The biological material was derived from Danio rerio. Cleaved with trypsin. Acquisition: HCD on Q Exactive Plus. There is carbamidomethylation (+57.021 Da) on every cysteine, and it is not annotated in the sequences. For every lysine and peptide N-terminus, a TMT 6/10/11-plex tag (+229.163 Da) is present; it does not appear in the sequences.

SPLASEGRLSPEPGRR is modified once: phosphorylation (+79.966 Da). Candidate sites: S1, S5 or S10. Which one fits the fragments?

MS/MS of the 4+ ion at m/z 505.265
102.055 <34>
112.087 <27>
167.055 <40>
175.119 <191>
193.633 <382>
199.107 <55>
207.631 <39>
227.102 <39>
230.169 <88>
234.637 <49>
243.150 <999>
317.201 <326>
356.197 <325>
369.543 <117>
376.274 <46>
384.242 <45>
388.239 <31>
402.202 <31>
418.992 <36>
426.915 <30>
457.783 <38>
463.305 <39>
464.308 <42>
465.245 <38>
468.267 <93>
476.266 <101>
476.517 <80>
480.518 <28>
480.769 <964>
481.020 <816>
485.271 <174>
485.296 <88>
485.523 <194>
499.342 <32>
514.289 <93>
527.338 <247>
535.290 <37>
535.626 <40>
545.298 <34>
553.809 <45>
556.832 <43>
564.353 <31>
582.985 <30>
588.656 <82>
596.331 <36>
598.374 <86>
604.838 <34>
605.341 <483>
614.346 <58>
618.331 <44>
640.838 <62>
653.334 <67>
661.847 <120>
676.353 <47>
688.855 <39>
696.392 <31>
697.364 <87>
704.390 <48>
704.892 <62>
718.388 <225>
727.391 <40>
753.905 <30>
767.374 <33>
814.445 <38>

Result: site S10, SPLASEGRLS(ph)PEPGRR. A modification at S10 accounts for y10(3+) at 402.202, b8(2+) at 514.289 and b6 at 814.445, whereas one at S5 does not. b1 at 317.201, b8(2+) at 514.289 and b3 at 527.338 can be matched with the modification on S10, but not with it on S1.

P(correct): 0.99
Identified fragments:
mz,ion
243.150,y4(2+)
480.769,prec-H3PO4(4+)
481.020,prec-H3PO4(4+) 13C
605.341,b10-H3PO4(2+)
317.201,b1
356.197,y6(2+)
527.338,b3
718.388,b12-H3PO4(2+)
175.119,y1
661.847,y12-H3PO4(2+)
514.289,b8(2+)
468.267,y4-NH3
230.169,cleaved tag
485.296,y4
697.364,y13-H3PO4(2+)
598.374,b4
199.107,int PE-CO
234.637,y4-NH3(2+)
553.809,y10-H3PO4(2+)
618.331,y11-H3PO4(2+)
227.102,int PE
814.445,b6
596.331,y5-H2O
102.055,Imm-E
767.374,b12(2+)
499.342,a3
402.202,y10(3+)
388.239,y3
753.905,y14-H3PO4(2+)
112.087,Imm-R-NH3